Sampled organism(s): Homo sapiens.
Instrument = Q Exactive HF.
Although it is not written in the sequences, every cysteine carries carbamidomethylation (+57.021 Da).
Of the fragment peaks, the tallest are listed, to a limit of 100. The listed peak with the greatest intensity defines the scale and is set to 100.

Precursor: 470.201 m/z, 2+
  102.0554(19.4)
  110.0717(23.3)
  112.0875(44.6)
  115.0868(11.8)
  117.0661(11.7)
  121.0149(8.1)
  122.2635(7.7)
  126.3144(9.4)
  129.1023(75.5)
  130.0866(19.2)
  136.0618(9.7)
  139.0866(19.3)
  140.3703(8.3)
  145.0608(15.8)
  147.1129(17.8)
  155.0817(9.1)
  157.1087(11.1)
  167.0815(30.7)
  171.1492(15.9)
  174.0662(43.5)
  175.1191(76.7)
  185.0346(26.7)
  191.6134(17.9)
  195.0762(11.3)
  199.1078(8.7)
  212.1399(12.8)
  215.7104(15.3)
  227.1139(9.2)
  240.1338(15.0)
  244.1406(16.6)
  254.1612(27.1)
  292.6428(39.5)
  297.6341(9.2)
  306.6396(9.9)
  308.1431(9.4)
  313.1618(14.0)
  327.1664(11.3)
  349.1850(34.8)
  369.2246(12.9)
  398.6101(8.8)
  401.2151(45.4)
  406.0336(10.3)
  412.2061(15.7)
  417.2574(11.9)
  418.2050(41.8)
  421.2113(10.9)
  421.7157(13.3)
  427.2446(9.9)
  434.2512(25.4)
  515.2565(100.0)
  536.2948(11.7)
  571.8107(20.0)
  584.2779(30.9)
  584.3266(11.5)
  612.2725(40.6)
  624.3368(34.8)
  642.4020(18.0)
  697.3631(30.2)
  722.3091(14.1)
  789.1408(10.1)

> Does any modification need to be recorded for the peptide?
Yes, it has phosphorylation on S4.

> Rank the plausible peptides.
1. GSLS(+79.97)PGGER - almost certain

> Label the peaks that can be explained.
{"y1": 175.1191, "y4": 418.2050, "y5": 515.2565, "b2": 145.0608, "y1-18": 157.1087, "y6-98": 584.2779, "y6-98^2": 292.6428, "y7-98": 697.3631, "y7-98^2": 349.1850, "b3-18": 240.1338, "b4-98": 327.1664, "a2": 117.0661, "parent-98^2": 421.2113, "immonium E": 102.0554, "immonium R-17": 112.0875}

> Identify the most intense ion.
The annotation at m/z 515.2565 is y5, which stands for the last 5 residues (PGGER), charge 1+.

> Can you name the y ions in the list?
y1, y4 and y5.